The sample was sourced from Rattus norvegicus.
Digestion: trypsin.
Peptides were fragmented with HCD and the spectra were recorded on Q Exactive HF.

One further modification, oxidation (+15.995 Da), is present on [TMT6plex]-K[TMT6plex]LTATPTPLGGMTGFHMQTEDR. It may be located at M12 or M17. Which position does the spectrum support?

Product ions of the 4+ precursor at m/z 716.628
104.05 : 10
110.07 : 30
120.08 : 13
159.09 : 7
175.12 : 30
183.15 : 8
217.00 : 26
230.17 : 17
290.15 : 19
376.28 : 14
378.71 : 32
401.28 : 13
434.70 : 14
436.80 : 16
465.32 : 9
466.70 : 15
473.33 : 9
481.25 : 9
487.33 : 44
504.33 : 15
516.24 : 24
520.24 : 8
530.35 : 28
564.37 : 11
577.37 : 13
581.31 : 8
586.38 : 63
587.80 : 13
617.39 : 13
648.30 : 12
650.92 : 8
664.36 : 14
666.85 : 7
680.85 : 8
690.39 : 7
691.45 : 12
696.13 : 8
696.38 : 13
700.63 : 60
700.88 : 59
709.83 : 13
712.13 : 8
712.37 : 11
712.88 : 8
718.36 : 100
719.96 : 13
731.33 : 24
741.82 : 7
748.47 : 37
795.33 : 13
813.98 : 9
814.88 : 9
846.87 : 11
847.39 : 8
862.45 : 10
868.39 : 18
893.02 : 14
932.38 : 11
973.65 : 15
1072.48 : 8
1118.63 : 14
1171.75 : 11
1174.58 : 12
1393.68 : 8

It sits on M17: [TMT6plex]-K[TMT6plex]LTATPTPLGGMTGFHM[Oxidation]QTEDR. Judged by y7 2+ at 466.70, y6 at 795.33 and b14 2+ at 893.02, the fit is to M17 and not to M12.

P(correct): 0.99
Peak labels: 175.12 [y1], 290.15 [y2], 520.24 [y4], 648.30 [y5], 795.33 [y6], 466.70 [y7 2+], 741.82 [y13 2+], 846.87 [y15 2+], 401.28 [b3 2+], 436.80 [b4 2+], 973.65 [b5], 487.33 [b5 2+], 1171.75 [b7], 586.38 [b7 2+], 691.45 [b9 2+], 719.96 [b10 2+], 748.47 [b11 2+], 813.98 [b12 2+], 893.02 [b14 2+], 690.39 [b16 3+], 731.33 [y6-CH4SO], 868.39 [y7-CH4SO], 434.70 [y7-CH4SO 2+], 1072.48 [y9-CH4SO], 814.88 [y15-CH4SO 2+], 577.37 [b7-H2O 2+], 700.63 [parent-CH4SO 4+], 712.13 [parent-H2O 4+], 712.37 [parent-NH3 4+], 104.05 [M immonium], 110.07 [H immonium], 120.08 [F immonium], 230.17 [tag ion], 700.88 [parent-CH4SO 4+ M+1]